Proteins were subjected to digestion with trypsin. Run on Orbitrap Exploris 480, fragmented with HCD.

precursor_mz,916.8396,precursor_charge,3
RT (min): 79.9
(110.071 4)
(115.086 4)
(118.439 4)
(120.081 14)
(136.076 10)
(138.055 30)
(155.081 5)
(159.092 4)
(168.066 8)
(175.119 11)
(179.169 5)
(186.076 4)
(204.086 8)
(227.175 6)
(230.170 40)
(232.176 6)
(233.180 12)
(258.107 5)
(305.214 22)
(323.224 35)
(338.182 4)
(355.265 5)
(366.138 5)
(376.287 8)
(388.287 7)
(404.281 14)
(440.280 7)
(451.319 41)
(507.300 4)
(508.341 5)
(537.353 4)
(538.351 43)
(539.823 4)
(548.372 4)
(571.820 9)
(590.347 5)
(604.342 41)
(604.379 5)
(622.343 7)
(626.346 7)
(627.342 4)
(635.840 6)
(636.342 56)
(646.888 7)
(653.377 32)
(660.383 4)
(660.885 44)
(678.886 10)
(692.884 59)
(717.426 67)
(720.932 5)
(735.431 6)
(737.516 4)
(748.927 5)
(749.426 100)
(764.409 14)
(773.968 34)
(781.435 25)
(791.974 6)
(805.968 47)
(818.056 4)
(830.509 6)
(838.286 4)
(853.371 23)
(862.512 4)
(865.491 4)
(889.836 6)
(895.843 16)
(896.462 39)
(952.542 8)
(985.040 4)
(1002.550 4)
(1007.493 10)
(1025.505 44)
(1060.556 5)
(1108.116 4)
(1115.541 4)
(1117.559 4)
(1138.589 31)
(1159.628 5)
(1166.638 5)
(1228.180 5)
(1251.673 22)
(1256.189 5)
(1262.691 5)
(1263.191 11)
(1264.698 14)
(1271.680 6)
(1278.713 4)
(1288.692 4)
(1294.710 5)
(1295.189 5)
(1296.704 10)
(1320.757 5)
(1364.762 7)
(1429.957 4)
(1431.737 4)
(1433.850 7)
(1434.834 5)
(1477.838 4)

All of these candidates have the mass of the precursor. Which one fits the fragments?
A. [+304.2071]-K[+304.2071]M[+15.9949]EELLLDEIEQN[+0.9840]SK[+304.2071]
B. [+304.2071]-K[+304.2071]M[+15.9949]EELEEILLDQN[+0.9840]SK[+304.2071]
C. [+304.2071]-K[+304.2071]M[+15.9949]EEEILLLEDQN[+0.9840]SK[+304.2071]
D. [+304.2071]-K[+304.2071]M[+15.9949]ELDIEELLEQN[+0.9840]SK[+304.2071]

C
b and y ions matched: 7 for A, 10 for B, 19 for C and 6 for D.

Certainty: secure, 99%
What each peak is: [(227.18, "internal IL"), (305.21, "intact tag"), (451.32, "y_1"), (507.30, "b_3(2+)"), (538.35, "y_2"), (571.82, "b_4(2+)"), (627.34, "b_5-H2O(2+)"), (636.34, "b_5(2+)"), (653.38, "y_3"), (692.88, "b_6(2+)"), (737.52, "b_1"), (749.43, "b_7(2+)"), (764.41, "y_4-NH3"), (781.44, "y_4"), (805.97, "b_8(2+)"), (862.51, "b_9(2+)"), (896.46, "y_5"), (1007.49, "y_6-H2O"), (1025.51, "y_6"), (1138.59, "y_7"), (1251.67, "y_8"), (1271.68, "b_5"), (1320.76, "b_6-CH4SO"), (1364.76, "y_9"), (1433.85, "b_7-CH4SO"), (1477.84, "y_10")]